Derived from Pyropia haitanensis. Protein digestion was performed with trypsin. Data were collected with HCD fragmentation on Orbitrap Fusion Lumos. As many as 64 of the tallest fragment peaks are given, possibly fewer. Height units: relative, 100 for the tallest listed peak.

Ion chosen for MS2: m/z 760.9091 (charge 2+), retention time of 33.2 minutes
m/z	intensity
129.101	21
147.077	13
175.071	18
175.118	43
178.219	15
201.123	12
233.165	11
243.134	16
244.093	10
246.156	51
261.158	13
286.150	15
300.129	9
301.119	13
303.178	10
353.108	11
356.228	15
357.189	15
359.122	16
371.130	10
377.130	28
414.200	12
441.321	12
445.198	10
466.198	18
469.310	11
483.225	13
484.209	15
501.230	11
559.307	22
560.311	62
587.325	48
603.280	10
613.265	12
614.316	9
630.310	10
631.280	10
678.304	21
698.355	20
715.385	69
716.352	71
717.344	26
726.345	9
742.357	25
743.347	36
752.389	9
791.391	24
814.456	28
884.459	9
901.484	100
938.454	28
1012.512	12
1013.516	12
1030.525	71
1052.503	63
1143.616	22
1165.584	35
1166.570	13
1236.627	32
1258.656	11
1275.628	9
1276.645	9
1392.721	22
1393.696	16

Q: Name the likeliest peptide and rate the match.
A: KGVAINFITSEDAR (prob. 0.99)

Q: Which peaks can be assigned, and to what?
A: 175.118 -> y1; 246.156 -> y2; 356.228 -> b4; 441.321 -> a5; 469.310 -> b5; 678.304 -> y6; 752.389 -> p-NH3(2+); 791.391 -> y7; 938.454 -> y8; 1052.503 -> y9; 1143.616 -> b11-NH3; 1165.584 -> y10; 1236.627 -> y11; 1392.721 -> y13

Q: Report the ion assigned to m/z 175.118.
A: The signal at m/z 175.118 corresponds to y1, namely the last residue (R), charge 1+.

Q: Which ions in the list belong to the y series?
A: y1, y2, y6, y7, y8, y9, y10, y11 and y13.